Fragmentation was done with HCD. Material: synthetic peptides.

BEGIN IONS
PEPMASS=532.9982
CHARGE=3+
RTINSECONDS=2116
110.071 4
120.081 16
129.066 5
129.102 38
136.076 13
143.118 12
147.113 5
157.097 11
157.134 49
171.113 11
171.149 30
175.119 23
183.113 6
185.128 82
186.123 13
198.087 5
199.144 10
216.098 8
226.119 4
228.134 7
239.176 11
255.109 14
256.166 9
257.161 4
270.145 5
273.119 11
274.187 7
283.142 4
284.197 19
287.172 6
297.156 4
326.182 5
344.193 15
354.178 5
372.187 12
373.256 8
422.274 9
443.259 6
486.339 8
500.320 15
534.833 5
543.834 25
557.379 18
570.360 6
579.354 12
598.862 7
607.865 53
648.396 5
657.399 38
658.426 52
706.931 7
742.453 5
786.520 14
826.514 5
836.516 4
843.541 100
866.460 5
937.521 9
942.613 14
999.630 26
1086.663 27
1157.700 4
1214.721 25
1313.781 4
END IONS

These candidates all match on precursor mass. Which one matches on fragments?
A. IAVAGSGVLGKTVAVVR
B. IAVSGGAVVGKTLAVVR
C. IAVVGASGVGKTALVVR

Option C.

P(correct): 99%
Labelled peaks:
y(1) 175.119
y(2) 274.187
y(3) 373.256
y(4) 486.339
y(5) 557.379
y(6) 658.426
y(7) 786.520
y(8) 843.541
y(8)^2+ 422.274
y(9) 942.613
y(10) 999.630
y(10)^2+ 500.320
y(11) 1086.663
y(11)^2+ 543.834
y(12) 1157.700
y(12)^2+ 579.354
y(13) 1214.721
y(13)^2+ 607.865
y(14) 1313.781
y(14)^2+ 657.399
y(15)^2+ 706.931
y(16)^2+ 742.453
b(2) 185.128
b(3) 284.197
y(2)-NH3 257.161
y(8)-NH3 826.514
y(11)-H2O^2+ 534.833
y(13)-H2O^2+ 598.862
y(14)-H2O^2+ 648.396
a(2) 157.134
internal GA 129.066
internal VG-CO 129.102
internal AV-CO 143.118
internal VG 157.097
internal AV 171.113
internal VV-CO 171.149
internal GK 186.123
internal GAS-H2O 198.087
internal VV 199.144
internal GAS 216.098
internal VGA 228.134
internal VVG 256.166
internal GASG 273.119
internal GKT 287.172